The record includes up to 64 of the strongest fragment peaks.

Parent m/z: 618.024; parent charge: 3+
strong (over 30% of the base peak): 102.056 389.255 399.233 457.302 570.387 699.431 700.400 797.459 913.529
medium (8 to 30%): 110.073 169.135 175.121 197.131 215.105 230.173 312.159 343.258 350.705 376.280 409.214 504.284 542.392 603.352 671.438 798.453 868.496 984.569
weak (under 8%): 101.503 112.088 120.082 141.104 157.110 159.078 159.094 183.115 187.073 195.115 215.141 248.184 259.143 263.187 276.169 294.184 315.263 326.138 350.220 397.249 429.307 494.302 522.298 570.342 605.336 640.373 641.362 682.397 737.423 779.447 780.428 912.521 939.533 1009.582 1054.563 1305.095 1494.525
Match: [TMT6plex]-LNIEVDAAPPVDLTR (prob. 0.99)
Modified residues: a TMT 6/10/11-plex tag on the N-terminus; Elemental formula: C79[13C]4H139N20[15N]O26; Calculated monoisotopic mass: 1851.0305 Da; Intensity explained: 87%; Bonds covered: 14 of 14; From protein: Keratin, type I cuticular Ha2 (Krt32, Q62168); Position in protein: 208-222; Neutral mass: 1851.050 Da
Interpreted peaks: 102.06 = immonium E | 112.09 = immonium R-NH3 | 157.11 = y1-H2O | 159.08 = internal DA-CO | 169.14 = internal PV-CO | 175.12 = y1 | 187.07 = internal DA | 195.12 = internal PP | 197.13 = internal PV | 215.11 = internal VD | 215.14 = internal LT | 230.17 = cleaved tag | 259.14 = y2-NH3 | 276.17 = y2 | 294.18 = internal PPV | 312.16 = internal PVD | 315.26 = a1 | 343.26 = b1 | 350.71 = y6²⁺ | 389.26 = y3 | 399.23 = y7²⁺ | 409.21 = internal PPVD | 429.31 = a2 | 457.30 = b2 | 504.28 = y4 | 522.30 = internal PPVDL | 542.39 = a3 | 570.39 = b3 | 603.35 = y5 | 671.44 = a4 | 682.40 = b4-NH3 | 699.43 = b4 | 700.40 = y6 | 779.45 = y7-H2O | 780.43 = y7-NH3 | 797.46 = y7 | 868.50 = y8 | 913.53 = b6 | 939.53 = y9 | 984.57 = b7 | 1054.56 = y10

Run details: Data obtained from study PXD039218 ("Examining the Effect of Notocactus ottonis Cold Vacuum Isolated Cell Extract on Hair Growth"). Sample conditions: organism: Mus musculus; material: skin; treatment: vehicle (propylene glycol, ethanol, water); time: 1 week; fraction: 4. Protein digestion was performed with trypsin. Fragmentation was carried out by HCD, with Q Exactive as the instrument.